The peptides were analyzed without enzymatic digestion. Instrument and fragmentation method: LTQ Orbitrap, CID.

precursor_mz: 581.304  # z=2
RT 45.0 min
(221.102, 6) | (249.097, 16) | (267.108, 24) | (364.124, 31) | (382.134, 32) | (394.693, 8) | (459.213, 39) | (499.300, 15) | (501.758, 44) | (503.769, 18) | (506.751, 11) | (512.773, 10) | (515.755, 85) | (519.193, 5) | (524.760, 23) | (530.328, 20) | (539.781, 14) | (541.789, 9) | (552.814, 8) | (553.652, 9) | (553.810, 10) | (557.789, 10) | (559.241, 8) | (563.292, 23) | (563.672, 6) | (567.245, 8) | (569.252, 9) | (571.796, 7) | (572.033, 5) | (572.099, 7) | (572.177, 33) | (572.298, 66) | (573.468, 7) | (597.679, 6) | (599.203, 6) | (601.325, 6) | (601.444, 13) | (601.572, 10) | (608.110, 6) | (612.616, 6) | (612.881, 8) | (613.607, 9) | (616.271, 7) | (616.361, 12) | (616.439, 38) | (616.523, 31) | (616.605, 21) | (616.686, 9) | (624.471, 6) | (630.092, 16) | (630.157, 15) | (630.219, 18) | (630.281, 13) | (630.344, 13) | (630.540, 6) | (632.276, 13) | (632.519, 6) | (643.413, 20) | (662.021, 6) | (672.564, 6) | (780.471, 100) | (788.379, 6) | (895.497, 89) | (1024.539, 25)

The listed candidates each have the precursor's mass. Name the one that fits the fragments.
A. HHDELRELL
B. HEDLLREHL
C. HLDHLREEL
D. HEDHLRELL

D = HEDHLRELL. Count the b and y ions that match: 10 for A, 7 for B, 3 for C and 14 for D.

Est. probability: 0.99
Peak assignments: 249.097 (b2-H2O) | 267.108 (b2) | 364.124 (b3-H2O) | 382.134 (b3) | 394.693 (b6²⁺) | 459.213 (b7²⁺) | 503.769 (y8-H2O²⁺) | 506.751 (b8-H2O²⁺) | 512.773 (y8²⁺) | 515.755 (b8²⁺) | 519.193 (b4) | 530.328 (y4) | 572.298 (parent-H2O²⁺) | 632.276 (b5) | 643.413 (y5) | 780.471 (y6) | 788.379 (b6) | 895.497 (y7) | 1024.539 (y8)